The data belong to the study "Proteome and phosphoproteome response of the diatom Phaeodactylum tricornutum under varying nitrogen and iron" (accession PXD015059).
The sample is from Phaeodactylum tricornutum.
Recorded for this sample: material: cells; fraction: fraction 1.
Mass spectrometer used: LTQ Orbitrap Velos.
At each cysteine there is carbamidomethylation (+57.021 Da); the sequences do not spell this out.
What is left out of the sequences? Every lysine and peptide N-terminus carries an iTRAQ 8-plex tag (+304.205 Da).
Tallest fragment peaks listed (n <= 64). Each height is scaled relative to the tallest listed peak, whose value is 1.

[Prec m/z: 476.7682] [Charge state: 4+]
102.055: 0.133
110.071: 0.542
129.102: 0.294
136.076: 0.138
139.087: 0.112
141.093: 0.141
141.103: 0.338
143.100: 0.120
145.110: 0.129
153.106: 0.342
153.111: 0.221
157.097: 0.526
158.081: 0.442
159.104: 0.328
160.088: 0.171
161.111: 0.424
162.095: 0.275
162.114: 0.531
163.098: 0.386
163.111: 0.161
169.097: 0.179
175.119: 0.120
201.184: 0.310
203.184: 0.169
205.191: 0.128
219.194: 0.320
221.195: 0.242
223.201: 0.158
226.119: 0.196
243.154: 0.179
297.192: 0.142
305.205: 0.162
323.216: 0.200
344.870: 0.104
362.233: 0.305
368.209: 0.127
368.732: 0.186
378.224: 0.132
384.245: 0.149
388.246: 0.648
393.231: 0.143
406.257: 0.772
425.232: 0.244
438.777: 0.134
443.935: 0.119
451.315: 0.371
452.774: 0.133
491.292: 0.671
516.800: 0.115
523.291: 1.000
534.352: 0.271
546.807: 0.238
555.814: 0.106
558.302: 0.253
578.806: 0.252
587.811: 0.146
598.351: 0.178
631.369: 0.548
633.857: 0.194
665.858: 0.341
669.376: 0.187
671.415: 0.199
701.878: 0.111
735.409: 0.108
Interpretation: TPAGVEPVNHM(+15.99)K, confident, 99%
Mods: oxidation on M11; Chemical formula: C69[13C]14H138N22[15N]2O24S; Error: -0.5 ppm; Explained intensity: 39%; Bond coverage: 9 of 11
Identified fragments: immonium E = 102.06 | immonium H = 110.07 | internal-PAG = 226.12 | y3^2 = 368.21 | y4-CH4SO^2 = 393.23 | b1 = 406.26 | y4^2 = 425.23 | y1 = 451.32 | y6-CH4SO^2 = 491.29 | y6^2 = 523.29 | y2-CH4SO = 534.35 | y7-CH4SO^2 = 555.81 | y7-H2O^2 = 578.81 | y7^2 = 587.81 | y2 = 598.35 | b4 = 631.37 | y9-CH4SO^2 = 633.86 | y9^2 = 665.86 | y3-CH4SO = 671.42 | y3 = 735.41